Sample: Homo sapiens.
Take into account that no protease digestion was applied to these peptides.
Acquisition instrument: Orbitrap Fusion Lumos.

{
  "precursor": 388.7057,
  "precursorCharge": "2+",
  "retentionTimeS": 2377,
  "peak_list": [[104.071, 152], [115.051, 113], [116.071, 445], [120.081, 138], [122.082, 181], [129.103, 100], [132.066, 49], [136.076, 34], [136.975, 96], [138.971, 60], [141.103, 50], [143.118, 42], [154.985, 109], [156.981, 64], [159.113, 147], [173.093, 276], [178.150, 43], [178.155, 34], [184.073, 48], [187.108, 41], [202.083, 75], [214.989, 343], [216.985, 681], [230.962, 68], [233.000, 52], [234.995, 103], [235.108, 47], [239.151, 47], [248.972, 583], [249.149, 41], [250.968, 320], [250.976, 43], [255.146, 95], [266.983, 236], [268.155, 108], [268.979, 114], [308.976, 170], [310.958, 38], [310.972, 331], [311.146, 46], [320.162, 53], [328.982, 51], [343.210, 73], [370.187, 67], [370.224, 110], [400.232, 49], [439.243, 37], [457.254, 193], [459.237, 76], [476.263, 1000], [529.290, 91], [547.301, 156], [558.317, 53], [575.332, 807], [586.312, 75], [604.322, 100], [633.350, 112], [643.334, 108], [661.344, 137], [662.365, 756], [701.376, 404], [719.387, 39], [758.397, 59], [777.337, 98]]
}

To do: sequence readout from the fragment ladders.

The neutral mass of the precursor (m/z 388.7057, 2+) is 775.397 Da.

y series, read from the C-terminus, beginning at water plus a proton (19.018):
y1 116.071: +97.053 = P
y2 173.093: +57.022 = G
y3 320.162: +147.069 = F
y4 476.263: +156.101 = R
y5 575.332: +99.069 = V
y6 662.365: +87.033 = S
y7 719.387: +57.022 = G
Remainder from the last y ion to MH+: 57.02 = G

For the b series, read from the N-terminus and start from a proton (1.007):
b(n) 115.051: +114.044 = maybe N, or G + G
b(n) 202.083: +87.032 = S
b(n) 457.254: +255.171 = perhaps R + V (order unknown)
b(n) 604.322: +147.068 = F
b(n) 661.344: +57.022 = G
The last b ion falls 97.05 short of MH+ minus water, which corresponds to P

So the match is GGSVRFGP, and its mass works out to 775.398 Da.

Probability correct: 0.99
Peak annotations: b(2)+ 115.051, y(1)+ 116.071, imm. F 120.081, SV-CO internal 159.113, y(2)+ 173.093, b(3)-H2O+ 184.073, SV internal 187.108, b(3)+ 202.083, y(3)+ 320.162, SVR internal 343.210, GSVR internal 400.232, b(5)-H2O+ 439.243, b(5)+ 457.254, y(4)-NH3+ 459.237, y(4)+ 476.263, y(5)+ 575.332, b(6)-H2O+ 586.312, b(6)+ 604.322, a(7)+ 633.350, b(7)-H2O+ 643.334, b(7)+ 661.344, y(6)+ 662.365, y(7)-H2O+ 701.376, y(7)+ 719.387